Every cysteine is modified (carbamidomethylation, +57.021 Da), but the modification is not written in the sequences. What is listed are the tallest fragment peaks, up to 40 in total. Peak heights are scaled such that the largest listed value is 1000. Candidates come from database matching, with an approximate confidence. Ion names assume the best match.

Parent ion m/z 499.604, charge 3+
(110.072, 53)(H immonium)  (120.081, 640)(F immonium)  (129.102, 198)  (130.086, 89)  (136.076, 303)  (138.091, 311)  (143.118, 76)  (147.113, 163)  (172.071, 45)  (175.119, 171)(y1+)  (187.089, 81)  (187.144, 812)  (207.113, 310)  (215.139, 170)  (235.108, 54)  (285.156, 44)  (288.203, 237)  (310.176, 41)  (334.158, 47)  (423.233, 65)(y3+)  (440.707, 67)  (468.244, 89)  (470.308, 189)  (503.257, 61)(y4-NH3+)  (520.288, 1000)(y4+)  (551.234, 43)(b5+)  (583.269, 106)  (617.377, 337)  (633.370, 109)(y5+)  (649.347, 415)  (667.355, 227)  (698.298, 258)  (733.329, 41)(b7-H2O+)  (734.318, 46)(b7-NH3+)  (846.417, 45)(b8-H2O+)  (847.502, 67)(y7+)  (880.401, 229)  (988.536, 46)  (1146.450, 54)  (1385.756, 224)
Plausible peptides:
1) NNANHVTILPFTR, 0.99
Chemical formula: C66H105N21O19
Explained intensity: 31%
Bonds covered: 6 of 12

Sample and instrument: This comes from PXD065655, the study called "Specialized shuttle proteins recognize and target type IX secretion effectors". This one is from Flavobacterium johnsoniae. Recorded for this sample: strain: CJ1827 (streptomycin-resistant derivative of ATCC 17061); material: cell lysate; medium: Casitone Yeast Extract (CYE); extract: anti-GFP co-immunoprecipitation after DSSO cross-linking. Proteins were proteolysed with trypsin. Instrument of acquisition: Q Exactive Plus. Fragments with a clear isotope pattern were recalculated as singly charged ions.